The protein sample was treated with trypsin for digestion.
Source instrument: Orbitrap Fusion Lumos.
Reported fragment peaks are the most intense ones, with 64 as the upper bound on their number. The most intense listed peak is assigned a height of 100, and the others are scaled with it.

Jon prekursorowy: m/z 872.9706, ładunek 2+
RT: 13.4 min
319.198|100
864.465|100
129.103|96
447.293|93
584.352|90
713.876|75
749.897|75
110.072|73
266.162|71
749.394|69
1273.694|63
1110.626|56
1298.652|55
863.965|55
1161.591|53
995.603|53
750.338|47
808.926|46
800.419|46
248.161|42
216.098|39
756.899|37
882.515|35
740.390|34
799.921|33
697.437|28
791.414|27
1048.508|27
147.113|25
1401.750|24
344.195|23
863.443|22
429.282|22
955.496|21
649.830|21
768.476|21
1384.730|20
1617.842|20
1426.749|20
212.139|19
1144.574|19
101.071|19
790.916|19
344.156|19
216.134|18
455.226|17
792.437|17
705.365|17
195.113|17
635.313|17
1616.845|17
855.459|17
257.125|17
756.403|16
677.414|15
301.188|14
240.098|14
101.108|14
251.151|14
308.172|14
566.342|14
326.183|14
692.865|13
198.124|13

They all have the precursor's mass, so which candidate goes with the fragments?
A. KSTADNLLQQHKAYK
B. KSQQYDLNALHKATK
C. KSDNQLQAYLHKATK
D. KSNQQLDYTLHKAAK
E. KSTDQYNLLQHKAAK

B
Matched b and y ion counts: 5 for A, 26 for B, 17 for C, 6 for D and 5 for E.

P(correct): 0.99
Labelled peaks: 101.071 is imm Q | 101.108 is a1 | 110.072 is imm H | 129.103 is y1-H2O | 147.113 is y1 | 198.124 is b2-H2O | 216.098 is internal-SQ | 216.134 is b2 | 248.161 is y2 | 251.151 is internal-LH | 257.125 is internal-QQ | 266.162 is internal-HK | 301.188 is y3-H2O | 319.198 is y3 | 326.183 is b3-H2O | 344.156 is internal-SQQ | 344.195 is b3 | 429.282 is y4-H2O | 447.293 is y4 | 455.226 is b4-NH3 | 566.342 is y5-H2O | 584.352 is y5 | 635.313 is b5 | 649.830 is b11++ | 692.865 is y12-NH3++ | 697.437 is y6 | 705.365 is b12-NH3++ | 713.876 is b12++ | 740.390 is b13-H2O++ | 749.394 is b13++ | 749.897 is b13++ isotope | 750.338 is b6 | 756.403 is y13-H2O++ | 756.899 is y13-NH3++ | 768.476 is y7 | 790.916 is b14-H2O++ | 791.414 is b14-NH3++ | 799.921 is b14++ | 800.419 is y14-NH3++ | 808.926 is y14++ | 863.965 is p-H2O++ | 864.465 is p-NH3++ | 882.515 is y8 | 995.603 is y9 | 1048.508 is b9 | 1110.626 is y10 | 1144.574 is b10-NH3 | 1161.591 is b10 | 1273.694 is y11 | 1298.652 is b11 | 1384.730 is y12-NH3 | 1401.750 is y12 | 1426.749 is b12 | 1616.845 is y14 | 1617.842 is y14 isotope